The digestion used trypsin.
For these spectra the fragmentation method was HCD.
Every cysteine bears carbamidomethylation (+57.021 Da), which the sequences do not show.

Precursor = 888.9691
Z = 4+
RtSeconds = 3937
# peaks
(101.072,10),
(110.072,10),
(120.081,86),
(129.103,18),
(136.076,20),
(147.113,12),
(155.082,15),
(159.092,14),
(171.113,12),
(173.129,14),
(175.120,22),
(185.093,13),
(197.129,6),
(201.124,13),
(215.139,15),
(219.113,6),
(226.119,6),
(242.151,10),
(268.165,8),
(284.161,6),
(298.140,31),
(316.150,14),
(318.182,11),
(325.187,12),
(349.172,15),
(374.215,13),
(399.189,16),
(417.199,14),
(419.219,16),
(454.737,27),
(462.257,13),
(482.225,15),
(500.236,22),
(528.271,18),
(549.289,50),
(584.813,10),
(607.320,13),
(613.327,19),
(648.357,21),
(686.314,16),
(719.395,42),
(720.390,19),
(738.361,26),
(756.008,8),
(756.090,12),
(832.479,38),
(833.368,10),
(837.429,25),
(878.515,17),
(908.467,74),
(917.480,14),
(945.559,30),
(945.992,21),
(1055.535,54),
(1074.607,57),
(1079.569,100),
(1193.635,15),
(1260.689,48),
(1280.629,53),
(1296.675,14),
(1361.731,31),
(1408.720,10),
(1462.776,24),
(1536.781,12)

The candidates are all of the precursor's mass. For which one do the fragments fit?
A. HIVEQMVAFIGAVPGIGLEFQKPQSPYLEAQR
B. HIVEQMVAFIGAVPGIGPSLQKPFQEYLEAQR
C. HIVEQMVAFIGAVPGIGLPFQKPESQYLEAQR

Answer: B
b and y ions matched: 16 for A, 19 for B and 16 for C.

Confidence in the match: very strong, 99%
What each peak is: 101.072: immonium Q | 110.072: immonium H | 120.081: immonium F | 136.076: immonium Y | 155.082: internal PG | 171.113: internal VA | 173.129: internal SL-CO | 175.120: y1 | 185.093: internal PS | 197.129: internal VP | 201.124: internal SL | 219.113: internal AF | 242.151: internal LQ | 268.165: internal AVP | 318.182: internal VAF | 325.187: internal GAVP | 374.215: y3 | 419.219: b7++ | 454.737: b8++ | 528.271: b9++ | 584.813: b10++ | 607.320: b5 | 613.327: b11++ | 738.361: b6 | 837.429: b7 | 908.467: b8 | 917.480: y15++ | 945.992: y16++ | 1055.535: b9 | 1079.569: y19++ | 1280.629: y10 | 1296.675: b12 | 1408.720: y11 | 1536.781: y12